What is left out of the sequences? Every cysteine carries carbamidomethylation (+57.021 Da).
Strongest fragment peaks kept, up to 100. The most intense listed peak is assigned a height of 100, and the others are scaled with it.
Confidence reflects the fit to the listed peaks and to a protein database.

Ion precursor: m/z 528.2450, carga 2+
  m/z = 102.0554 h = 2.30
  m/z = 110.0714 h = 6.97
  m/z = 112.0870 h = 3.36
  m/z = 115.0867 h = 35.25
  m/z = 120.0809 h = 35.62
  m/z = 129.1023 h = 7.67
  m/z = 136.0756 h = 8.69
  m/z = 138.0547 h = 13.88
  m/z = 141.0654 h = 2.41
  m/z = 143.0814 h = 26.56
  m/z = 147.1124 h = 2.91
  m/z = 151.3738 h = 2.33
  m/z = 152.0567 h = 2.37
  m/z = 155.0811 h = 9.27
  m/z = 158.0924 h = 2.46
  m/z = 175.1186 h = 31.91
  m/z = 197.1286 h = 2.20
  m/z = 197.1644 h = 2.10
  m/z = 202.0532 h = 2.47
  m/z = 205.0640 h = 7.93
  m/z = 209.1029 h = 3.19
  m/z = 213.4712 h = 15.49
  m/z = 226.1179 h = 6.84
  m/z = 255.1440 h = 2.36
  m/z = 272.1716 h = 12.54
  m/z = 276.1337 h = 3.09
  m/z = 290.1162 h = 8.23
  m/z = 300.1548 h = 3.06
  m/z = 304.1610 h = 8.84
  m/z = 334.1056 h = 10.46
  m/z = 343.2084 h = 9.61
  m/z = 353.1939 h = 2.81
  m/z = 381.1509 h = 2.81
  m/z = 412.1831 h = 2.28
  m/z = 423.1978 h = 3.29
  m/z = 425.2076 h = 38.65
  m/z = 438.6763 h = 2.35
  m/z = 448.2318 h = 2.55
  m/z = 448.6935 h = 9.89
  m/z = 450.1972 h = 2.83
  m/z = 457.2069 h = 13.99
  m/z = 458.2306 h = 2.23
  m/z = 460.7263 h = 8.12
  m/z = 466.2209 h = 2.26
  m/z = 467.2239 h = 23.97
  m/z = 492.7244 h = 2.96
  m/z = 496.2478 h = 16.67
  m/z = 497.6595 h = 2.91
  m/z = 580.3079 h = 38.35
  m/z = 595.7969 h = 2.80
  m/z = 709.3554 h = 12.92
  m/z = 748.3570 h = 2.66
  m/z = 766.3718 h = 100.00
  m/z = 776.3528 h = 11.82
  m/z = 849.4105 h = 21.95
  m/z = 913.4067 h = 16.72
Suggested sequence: AAM[Oxidation]GELYER
Certainty: 99%
Next best: -
Error: +0.1 ppm
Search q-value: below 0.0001
Source protein: Neurofilament heavy polypeptide (Nefh, P19246)
Protein's organism: Mus musculus
Measured neutral mass: 1054.475 Da
Residues the ladder does not order: none
Peak labels: 175.1186 (y1) | 304.1610 (y2) | 467.2239 (y3) | 580.3079 (y4) | 709.3554 (y5) | 766.3718 (y6) | 913.4067 (y7) | 457.2069 (y7 2+) | 492.7244 (y8 2+) | 143.0814 (b2) | 290.1162 (b3) | 158.0924 (y1-NH3) | 450.1972 (y3-NH3) | 748.3570 (y6-H2O) | 849.4105 (y7-CH4SO) | 425.2076 (y7-CH4SO 2+) | 448.6935 (y7-NH3 2+) | 460.7263 (y8-CH4SO 2+) | 226.1179 (b3-CH4SO) | 412.1831 (b5-CH4SO) | 115.0867 (a2) | 496.2478 (prec-CH4SO 2+) | 205.0640 (int M[Oxidation]G) | 300.1548 (int GEL) | 334.1056 (int M[Oxidation]GE) | 102.0554 (immonium E) | 112.0870 (immonium R-NH3) | 136.0756 (immonium Y)

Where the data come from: The biological source of the sample is Mus musculus. The sample: material: brain lysate; extract: RNA pulldown eluate (biotin elution). The protein sample was treated with trypsin for digestion. MS/MS acquired on Q Exactive HF.